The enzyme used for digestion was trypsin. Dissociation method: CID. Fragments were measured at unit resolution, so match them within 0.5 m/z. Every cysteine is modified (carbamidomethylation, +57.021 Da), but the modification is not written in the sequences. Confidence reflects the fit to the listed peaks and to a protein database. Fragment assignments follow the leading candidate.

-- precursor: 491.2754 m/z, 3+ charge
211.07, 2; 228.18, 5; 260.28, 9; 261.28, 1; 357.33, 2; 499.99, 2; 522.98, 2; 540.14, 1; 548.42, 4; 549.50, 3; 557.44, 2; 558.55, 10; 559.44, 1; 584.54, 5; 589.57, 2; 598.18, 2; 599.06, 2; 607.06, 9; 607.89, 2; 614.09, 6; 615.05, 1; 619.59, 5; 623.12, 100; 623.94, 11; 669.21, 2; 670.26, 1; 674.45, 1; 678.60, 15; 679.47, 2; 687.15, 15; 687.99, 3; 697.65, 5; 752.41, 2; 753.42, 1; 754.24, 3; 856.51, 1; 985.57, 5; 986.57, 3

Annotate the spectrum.
y2: 260.28
y6: 674.45
y9^2+: 522.98
y10^2+: 558.55
y11^2+: 623.12
y12^2+: 687.15
b2: 228.18
b11^2+: 607.06
b2-NH3: 211.07

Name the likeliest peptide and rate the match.
VQEADRVSLVDLK
Estimated probability: 99%

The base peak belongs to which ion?
m/z 623.12: y11^2+, the last 11 residues (EADRVSLVDLK), charge 2+.

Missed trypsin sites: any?
Cleavage did not occur after R6; the total is 1.

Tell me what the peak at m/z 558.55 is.
m/z 558.55 is identified as y10^2+, representing the last 10 residues (ADRVSLVDLK), charge 2+.